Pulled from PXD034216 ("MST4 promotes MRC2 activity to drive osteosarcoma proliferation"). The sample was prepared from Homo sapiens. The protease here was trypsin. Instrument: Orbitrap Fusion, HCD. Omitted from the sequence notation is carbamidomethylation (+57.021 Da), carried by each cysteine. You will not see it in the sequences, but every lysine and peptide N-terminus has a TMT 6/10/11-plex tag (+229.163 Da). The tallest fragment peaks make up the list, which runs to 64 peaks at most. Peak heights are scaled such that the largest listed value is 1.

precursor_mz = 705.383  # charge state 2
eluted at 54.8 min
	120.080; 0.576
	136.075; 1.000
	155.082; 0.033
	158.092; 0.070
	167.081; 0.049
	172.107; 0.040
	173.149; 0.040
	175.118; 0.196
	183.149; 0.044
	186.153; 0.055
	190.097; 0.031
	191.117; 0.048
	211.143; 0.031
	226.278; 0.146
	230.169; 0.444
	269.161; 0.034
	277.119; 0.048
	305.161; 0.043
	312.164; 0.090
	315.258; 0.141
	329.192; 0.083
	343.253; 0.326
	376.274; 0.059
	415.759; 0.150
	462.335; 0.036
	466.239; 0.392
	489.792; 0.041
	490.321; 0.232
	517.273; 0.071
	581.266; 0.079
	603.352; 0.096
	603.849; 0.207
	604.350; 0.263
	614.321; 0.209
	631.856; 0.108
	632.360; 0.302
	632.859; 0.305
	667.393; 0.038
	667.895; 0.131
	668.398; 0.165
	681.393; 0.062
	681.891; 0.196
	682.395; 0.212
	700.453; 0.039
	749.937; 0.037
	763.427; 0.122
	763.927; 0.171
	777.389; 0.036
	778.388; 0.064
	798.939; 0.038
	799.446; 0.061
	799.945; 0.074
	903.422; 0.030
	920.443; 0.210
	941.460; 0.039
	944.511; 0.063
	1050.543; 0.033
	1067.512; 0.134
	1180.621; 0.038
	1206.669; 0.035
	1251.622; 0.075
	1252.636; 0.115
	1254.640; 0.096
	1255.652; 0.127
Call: LFPLEDGSFR (confident)
Modifications: only the fixed ones | Elemental formula: C63[13C]4H101N14[15N]O18 | Monoisotopic mass: 1408.7554 Da | Backbone bonds with an ion: 6 of 9 | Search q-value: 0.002 | Observed mass: 1408.751 Da | Order not fixed by the main ion series: P3-L4, G7-F9
Assigned peaks:
imm F	120.080
cleaved tag	230.169
y4	466.239
b1	343.253
b2	490.321
y8	920.443
y1	175.118
a1	315.258
y9	1067.512
y5	581.266
y1-NH3	158.092
y2-NH3	305.161
b4	700.453
y8-NH3	903.422